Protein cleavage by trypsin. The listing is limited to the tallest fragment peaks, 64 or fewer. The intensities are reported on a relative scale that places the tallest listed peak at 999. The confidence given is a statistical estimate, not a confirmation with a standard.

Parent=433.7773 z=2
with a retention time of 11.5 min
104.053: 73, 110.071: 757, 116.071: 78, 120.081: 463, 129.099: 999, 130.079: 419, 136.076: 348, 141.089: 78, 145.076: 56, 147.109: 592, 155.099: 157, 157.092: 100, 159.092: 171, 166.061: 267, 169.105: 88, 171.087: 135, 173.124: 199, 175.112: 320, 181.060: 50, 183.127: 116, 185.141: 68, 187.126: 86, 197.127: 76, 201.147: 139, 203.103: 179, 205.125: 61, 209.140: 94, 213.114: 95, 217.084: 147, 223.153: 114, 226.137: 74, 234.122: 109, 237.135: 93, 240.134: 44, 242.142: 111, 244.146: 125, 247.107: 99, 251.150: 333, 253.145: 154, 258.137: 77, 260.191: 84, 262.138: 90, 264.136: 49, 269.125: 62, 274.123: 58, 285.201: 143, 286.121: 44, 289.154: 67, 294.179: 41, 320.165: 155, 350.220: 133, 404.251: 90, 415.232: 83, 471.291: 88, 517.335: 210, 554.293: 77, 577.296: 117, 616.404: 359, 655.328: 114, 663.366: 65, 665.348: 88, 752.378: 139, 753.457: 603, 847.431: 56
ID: IHVLGSLK (highly likely, 95%)
Molecular formula: C40H71N11O10; Share of listed intensity explained: 24%; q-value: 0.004; Neutral mass: 865.540 Da; Stretches of unproven order: G5-K8
Identified fragments: 110.07 imm H | 223.15 a2 | 251.15 b2 | 350.22 b3 | 404.25 y4 | 517.34 y5 | 616.40 y6 | 753.46 y7